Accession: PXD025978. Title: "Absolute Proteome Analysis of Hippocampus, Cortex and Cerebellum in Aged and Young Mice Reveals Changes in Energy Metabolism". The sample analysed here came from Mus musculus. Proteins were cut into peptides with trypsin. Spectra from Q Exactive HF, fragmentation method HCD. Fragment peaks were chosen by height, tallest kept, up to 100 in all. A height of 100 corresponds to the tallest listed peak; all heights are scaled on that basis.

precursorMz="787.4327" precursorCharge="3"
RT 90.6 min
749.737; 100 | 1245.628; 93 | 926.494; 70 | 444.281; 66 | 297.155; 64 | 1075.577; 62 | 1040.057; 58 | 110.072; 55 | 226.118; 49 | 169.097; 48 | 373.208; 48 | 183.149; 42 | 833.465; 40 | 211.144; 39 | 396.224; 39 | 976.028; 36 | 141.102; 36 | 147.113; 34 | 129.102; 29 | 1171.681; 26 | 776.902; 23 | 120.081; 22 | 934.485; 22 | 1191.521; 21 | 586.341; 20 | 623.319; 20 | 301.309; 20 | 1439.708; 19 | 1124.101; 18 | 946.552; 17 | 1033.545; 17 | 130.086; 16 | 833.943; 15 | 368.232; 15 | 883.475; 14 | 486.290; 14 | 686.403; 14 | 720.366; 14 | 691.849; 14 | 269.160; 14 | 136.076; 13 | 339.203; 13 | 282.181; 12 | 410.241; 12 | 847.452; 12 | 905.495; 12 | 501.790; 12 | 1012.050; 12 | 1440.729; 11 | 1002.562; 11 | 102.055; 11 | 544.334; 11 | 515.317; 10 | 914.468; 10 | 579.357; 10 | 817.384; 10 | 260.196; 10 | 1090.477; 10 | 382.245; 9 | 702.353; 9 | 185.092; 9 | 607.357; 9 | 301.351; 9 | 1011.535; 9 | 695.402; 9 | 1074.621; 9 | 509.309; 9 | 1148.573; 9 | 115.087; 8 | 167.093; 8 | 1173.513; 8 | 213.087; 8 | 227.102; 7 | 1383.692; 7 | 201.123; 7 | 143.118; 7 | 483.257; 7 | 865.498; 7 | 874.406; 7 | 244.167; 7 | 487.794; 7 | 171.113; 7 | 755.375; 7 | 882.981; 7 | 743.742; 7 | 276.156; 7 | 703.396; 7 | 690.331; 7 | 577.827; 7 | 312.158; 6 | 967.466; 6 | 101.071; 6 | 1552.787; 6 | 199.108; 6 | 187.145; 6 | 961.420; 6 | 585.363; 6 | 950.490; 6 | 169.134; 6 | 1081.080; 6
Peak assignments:
mz,ion
110.072,immonium H
129.102,y_1-H2O
130.086,y_1-NH3
141.102,int(PA-CO)
143.118,int(AV-CO)
147.113,y_1
169.097,int(PA)
171.113,int(AV)
183.149,a_2
185.092,int(PS)
201.123,int(SL)
211.144,b_2
213.087,int(PD)
226.118,int(PAG)
260.196,y_2
282.181,b_3
297.155,int(PAGA)
312.158,int(PDV)
339.203,b_4
382.245,a_5
396.224,int(PAGAV)
410.241,b_5
444.281,y_4
483.257,int(PAGAVS)
509.309,b_6
515.317,y_5
623.319,y_13++
691.849,y_14++
695.402,b_8
703.396,y_7
720.366,y_15++
749.737,y_24+++
776.902,y_16++
847.452,y_9
882.981,y_18++
926.494,y_19++
934.485,y_10
976.028,y_20++
1033.545,y_11
1040.057,y_22++
1075.577,y_23++
1124.101,y_24++
1148.573,y_12
1245.628,y_13
1439.708,y_15
1552.787,y_16
Proposed peptide: IPAGAVSVLLGHPDVSGSTSAPSLK (firm)
Modified residues: none; Molecular formula: C104H174N28O34; Calculated mass: 2359.2747 Da; Error: +0.7 ppm; Protein match: WASH complex subunit 2 (Washc2, Q6PGL7); Position in protein: 395-419; Protein's organism: Mus musculus; Precursor neutral mass: 2359.276 Da
Likely interfering peptide: KIEEAMDGSETPQLFTVLPEK (3+), giving y_2 276.156, y_3 373.208, y_4 486.290, y_5 585.363, b_6 702.353, y_9 1074.621, b_10 1090.477, b_11 1191.521